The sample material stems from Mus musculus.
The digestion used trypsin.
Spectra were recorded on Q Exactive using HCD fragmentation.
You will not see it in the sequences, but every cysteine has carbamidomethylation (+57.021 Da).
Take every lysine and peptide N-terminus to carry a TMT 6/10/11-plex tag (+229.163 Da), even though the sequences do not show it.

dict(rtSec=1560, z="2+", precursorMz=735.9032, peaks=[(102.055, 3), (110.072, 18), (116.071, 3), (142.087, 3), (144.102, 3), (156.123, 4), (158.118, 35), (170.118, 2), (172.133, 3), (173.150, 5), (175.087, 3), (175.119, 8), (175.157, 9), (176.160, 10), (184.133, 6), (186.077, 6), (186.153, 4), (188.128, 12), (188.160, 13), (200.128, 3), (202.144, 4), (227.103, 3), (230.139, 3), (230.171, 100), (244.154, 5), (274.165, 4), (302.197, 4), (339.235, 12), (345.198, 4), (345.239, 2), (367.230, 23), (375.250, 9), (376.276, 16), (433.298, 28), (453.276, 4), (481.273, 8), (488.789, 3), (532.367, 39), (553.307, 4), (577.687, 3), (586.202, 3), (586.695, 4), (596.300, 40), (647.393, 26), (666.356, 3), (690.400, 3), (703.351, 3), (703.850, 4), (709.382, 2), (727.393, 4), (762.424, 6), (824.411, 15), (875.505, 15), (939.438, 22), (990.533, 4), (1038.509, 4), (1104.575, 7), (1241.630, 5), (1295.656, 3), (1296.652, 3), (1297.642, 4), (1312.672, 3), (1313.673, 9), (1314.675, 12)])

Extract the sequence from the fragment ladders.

For precursor m/z 735.9032 and charge 2+: neutral mass 1469.792 Da.

y series, read from the C-terminus, beginning at water plus a proton (19.018):
y1 376.276: +357.258 = K(+229.16)
y2 433.298: +57.022 = G
y3 532.367: +99.069 = V
y4 647.393: +115.026 = D
y5 762.424: +115.031 = D
y6 875.505: +113.081 = L/I
y7 990.533: +115.028 = D
y8 1104.575: +114.042 = N
From the last y ion to the intact peptide (MH+): 366.22 = H with the terminal +229.16

Here is the b series, read from the N-terminus and starting from a proton (1.007):
b1 367.230: +366.223 = H with the terminal +229.16
b2 481.273: +114.043 = N
b3 596.300: +115.027 = D
b4 709.382: +113.082 = L/I
b5 824.411: +115.029 = D
b6 939.438: +115.027 = D
b7 1038.509: +99.071 = V
Last b -> MH+ - H2O (whole peptide): 414.28 = a gap that could be G + K(+229.16)

The assignment is HNDLDDVGK, and calculation gives its mass as 1469.788 Da. The mass differences alone cannot distinguish L from I.

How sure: 99%
Fragment assignments:
- 376.276: y1
- 433.298: y2
- 532.367: y3
- 647.393: y4
- 762.424: y5
- 875.505: y6
- 990.533: y7
- 1104.575: y8
- 367.230: b1
- 481.273: b2
- 596.300: b3
- 709.382: b4
- 824.411: b5
- 939.438: b6
- 1038.509: b7
- 339.235: a1
- 453.276: a2
- 727.393: p-NH3++
- 110.072: imm H
- 230.171: whole tag